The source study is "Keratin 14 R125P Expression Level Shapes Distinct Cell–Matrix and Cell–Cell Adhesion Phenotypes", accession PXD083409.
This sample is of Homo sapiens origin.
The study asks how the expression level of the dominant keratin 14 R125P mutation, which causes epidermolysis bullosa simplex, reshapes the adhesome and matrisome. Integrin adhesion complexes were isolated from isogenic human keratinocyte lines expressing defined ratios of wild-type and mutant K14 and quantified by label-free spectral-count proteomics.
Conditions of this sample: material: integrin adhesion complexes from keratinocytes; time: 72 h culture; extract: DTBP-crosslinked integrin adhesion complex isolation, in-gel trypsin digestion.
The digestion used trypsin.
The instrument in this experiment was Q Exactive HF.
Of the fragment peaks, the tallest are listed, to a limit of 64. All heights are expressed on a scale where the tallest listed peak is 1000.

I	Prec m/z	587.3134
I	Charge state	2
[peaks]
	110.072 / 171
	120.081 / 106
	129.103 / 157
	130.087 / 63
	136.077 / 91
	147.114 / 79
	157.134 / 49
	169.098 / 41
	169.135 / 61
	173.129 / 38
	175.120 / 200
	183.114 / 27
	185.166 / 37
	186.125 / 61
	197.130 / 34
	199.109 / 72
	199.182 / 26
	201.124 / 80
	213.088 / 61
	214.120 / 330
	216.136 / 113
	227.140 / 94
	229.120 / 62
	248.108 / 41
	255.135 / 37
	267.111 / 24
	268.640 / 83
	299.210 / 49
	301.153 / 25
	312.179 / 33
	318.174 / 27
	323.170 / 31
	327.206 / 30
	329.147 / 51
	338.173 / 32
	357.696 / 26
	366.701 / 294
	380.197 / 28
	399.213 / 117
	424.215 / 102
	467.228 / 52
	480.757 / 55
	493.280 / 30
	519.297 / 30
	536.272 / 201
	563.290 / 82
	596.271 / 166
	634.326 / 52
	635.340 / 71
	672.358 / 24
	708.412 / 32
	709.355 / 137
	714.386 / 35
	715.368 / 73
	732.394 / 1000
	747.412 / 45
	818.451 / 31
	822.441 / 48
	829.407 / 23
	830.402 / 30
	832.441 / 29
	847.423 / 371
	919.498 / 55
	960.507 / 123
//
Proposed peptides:
1. GGVIDPVHSHR: 0.99
PTMs: none
Formula: C50H80N18O15
Monoisotopic mass: 1172.6051 Da
Matched intensity: 63%
Bonds covered: 8 of 10
Precursor neutral mass: 1172.612 Da
Termini: one end was not made by the enzyme
Stretches of unproven order: G1-V3
Fragment ions:
175.120  y1
312.179  y2
399.213  y3
536.272  y4
635.340  y5
318.174  y5^2
732.394  y6
366.701  y6^2
847.423  y7
424.215  y7^2
960.507  y8
480.757  y8^2
214.120  b3
327.206  b4
714.386  y6-H2O
715.368  y6-NH3
357.696  y6-H2O^2
829.407  y7-H2O
830.402  y7-NH3
186.125  a3
299.210  a4
169.135  int PV-CO
197.130  int PV
201.124  int ID-CO
213.088  int DP
229.120  int ID
110.072  imm H